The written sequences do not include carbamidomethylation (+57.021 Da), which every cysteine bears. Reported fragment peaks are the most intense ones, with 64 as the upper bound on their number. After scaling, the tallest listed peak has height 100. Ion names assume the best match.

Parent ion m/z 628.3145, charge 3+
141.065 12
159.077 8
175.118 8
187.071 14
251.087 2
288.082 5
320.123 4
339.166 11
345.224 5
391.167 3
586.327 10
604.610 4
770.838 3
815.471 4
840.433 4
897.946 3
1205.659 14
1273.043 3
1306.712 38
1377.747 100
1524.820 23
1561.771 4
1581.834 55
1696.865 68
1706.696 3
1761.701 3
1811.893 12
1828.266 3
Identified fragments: y1 +R at 175.118; y3 +GL at 345.224; y7 at 815.471; y10 +AYR at 1205.659; y11 +T at 1306.712; y12 +A at 1377.747; y13 +F at 1524.820; y14 +G at 1581.834; y15 +D at 1696.865; y16 +D at 1811.893; b2 +AD at 187.071; y15-NH3²⁺ at 840.433; y16-NH3²⁺ at 897.946; a2 at 159.077; int DDG at 288.082; int DGF at 320.123
Peptide call: ADDGFATAYRELVEGLR
P(correct): 99%
Modifications: none | Chemical formula: C82H127N23O28 | Calculated mass: 1881.9221 Da | Precursor error: -0.2 ppm | Matched intensity: 86% | Backbone bonds with an ion: 10 of 16 | Precursor neutral mass: 1881.922 Da | Residues the ladder does not order: A8-R10, E11-E14, G15-L16

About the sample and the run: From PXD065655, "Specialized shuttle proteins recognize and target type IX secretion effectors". Sample source (organism): Flavobacterium johnsoniae. Sample conditions: strain: CJ1827 (streptomycin-resistant derivative of ATCC 17061); material: cell lysate; medium: Casitone Yeast Extract (CYE); extract: anti-GFP co-immunoprecipitation after DSSO cross-linking. The digest was prepared with trypsin. Instrument for these spectra: Q Exactive Plus. Where isotope peaks gave a fragment's charge, it was converted to its singly charged m/z.